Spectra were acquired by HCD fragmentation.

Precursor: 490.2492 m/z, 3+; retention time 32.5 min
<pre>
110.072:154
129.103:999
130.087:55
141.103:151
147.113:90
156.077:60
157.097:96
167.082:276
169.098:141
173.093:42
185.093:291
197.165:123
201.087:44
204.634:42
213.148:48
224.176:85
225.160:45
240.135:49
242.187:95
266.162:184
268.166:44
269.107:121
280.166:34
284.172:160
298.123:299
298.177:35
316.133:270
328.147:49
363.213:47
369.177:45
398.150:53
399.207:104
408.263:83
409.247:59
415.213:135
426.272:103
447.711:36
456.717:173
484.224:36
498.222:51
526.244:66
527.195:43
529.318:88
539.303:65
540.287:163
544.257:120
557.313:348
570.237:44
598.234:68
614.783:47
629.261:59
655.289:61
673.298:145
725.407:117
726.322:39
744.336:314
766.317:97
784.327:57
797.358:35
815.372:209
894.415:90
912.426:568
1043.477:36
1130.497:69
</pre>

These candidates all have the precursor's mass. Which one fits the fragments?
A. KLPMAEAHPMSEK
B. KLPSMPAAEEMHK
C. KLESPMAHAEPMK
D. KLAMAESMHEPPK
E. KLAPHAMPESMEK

Option B: KLPSMPAAEEMHK. Series b and y, matched ions: 3 for A, 14 for B, 2 for C, 2 for D and 2 for E.

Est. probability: 99%
Interpreted peaks: 147.11 is y1, 284.17 is y2, 415.21 is y3, 544.26 is y4, 673.30 is y5, 744.34 is y6, 815.37 is y7, 912.43 is y8, 456.72 is y8^2, 1130.50 is y10, 242.19 is b2, 426.27 is b4, 557.31 is b5, 725.41 is b7, 129.10 is y1-H2O, 130.09 is y1-NH3, 266.16 is y2-H2O, 526.24 is y4-H2O, 655.29 is y5-H2O, 328.15 is y5-H2O^2, 726.32 is y6-H2O, 797.36 is y7-H2O, 894.42 is y8-H2O, 447.71 is y8-H2O^2, 224.18 is b2-H2O, 225.16 is b2-NH3, 408.26 is b4-H2O, 409.25 is b4-NH3, 204.63 is b4-H2O^2, 539.30 is b5-H2O, 540.29 is b5-NH3, 529.32 is a5, 141.10 is internal-PA-CO, 157.10 is internal-PS-CO, 167.08 is internal-PS-H2O, 169.10 is internal-PA, 173.09 is internal-AE-CO, 185.09 is internal-PS, 201.09 is internal-AE, 240.14 is internal-PAA, 269.11 is internal-MH, 280.17 is internal-LPS-H2O, 298.12 is internal-PSM-H2O, 298.18 is internal-LPS, 316.13 is internal-PSM, 369.18 is internal-PAAE, 398.15 is internal-EMH, 484.22 is internal-PSMPA, 498.22 is internal-PAAEE, 527.20 is internal-EEMH, 629.26 is internal-PAAEEM, 110.07 is immonium H